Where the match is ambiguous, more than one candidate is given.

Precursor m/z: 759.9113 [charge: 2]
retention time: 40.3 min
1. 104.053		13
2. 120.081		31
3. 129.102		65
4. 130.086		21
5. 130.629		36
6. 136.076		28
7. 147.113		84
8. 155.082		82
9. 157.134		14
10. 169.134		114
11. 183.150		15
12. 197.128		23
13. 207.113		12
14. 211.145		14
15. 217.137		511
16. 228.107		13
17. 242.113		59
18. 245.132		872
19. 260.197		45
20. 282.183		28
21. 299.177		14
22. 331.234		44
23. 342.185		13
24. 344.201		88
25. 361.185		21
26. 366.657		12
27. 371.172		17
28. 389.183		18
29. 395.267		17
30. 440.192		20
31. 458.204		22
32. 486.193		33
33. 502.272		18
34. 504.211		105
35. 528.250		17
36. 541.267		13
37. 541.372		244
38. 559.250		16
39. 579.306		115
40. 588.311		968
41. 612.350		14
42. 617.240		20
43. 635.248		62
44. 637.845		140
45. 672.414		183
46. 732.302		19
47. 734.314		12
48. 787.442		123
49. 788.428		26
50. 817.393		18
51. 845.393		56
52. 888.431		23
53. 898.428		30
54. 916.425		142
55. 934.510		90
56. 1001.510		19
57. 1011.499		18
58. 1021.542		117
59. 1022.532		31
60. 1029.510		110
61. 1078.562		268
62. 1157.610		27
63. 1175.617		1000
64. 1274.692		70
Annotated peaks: 147.113 y1, 260.197 y2, 331.234 y3, 541.372 y5, 672.414 y6, 787.442 y7, 934.510 y8, 1021.542 y9, 1078.562 y10, 1175.617 y11, 588.311 y11++, 1274.692 y12, 637.845 y12++, 245.132 b2, 344.201 b3, 129.102 y1-H2O, 130.086 y1-NH3, 502.272 y9-H2O++, 1157.610 y11-H2O, 579.306 y11-H2O++, 217.137 a2, 155.082 internal-PG, 169.134 internal-VP-CO, 183.150 internal-PL-CO, 197.128 internal-VP, 211.145 internal-PL, 242.113 internal-PGS, 282.183 internal-PLA, 342.185 internal-MPL, 389.183 internal-PGSF, 395.267 internal-PLAI, 504.211 internal-PGSFD, 635.248 internal-PGSFDM, 104.053 imm M, 120.081 imm F
Putative peptide: IMVPGSFDMPLAIK - confident, 99%
Formula: C70H115N15O18S2
Cleavages seen: 11 of 13
Protein match: 6,7-dimethyl-8-ribityllumazine synthase (ribH, P61730)
Location: 38-51
Organism: Methanococcus maripaludis

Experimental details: Species in the dataset: Nitratidesulfovibrio vulgaris str. Hildenborough and Methanococcus maripaludis S2. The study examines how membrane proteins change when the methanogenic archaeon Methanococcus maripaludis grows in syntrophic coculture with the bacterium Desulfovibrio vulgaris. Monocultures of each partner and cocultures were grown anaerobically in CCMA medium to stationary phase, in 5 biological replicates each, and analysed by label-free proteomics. Sample conditions: treatment: monoculture; material: whole cells; medium: CCMA medium, anaerobic, 37 °C; time: stationary phase. The digesting enzyme was trypsin. The spectra come from Orbitrap Exploris 480, and fragmentation was by HCD.